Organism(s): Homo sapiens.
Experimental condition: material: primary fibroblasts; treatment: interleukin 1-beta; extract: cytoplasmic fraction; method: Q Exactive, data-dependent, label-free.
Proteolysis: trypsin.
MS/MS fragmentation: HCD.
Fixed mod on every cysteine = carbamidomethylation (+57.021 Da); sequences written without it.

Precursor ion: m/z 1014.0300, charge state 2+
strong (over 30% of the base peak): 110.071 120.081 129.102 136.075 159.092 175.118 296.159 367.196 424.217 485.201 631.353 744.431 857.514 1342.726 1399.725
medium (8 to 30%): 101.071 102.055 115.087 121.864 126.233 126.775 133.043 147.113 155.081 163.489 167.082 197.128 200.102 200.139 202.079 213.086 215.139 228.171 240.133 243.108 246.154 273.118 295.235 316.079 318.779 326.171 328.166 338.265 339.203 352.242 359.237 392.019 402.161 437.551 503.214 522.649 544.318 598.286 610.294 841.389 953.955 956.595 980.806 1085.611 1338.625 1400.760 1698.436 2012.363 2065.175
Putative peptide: QLAAGWGPCEVLLSNALAR selected as M+1
Confidence: 70%
Close rivals: Q[+0.9840]LAAGWGPCEVLLSNALAR (20%)
Organism: Homo sapiens
Precursor neutral mass: 2026.045 Da (M+1 peak)
Matched peaks for the first candidate:
| m/z | ion |
|---|---|
| 175.12 | y1+ |
| 246.15 | y2+ |
| 359.24 | y3+ |
| 544.32 | y5+ |
| 631.35 | y6+ |
| 744.43 | y7+ |
| 857.51 | y8+ |
| 956.60 | y9+ |
| 1085.61 | y10+ |
| 1342.73 | y12+ |
| 1399.73 | y13+ |
| 296.16 | b3-NH3+ |
| 367.20 | b4-NH3+ |
| 424.22 | b5-NH3+ |
| 610.29 | b6-NH3+ |
| 101.07 | a1+ |
| 155.08 | int. GP |
| 200.10 | int. AAG |
| 202.08 | int. SN |
| 273.12 | int. SNA |
| 102.06 | immonium E |
| 133.04 | immonium C(cam) |
| 159.09 | immonium W |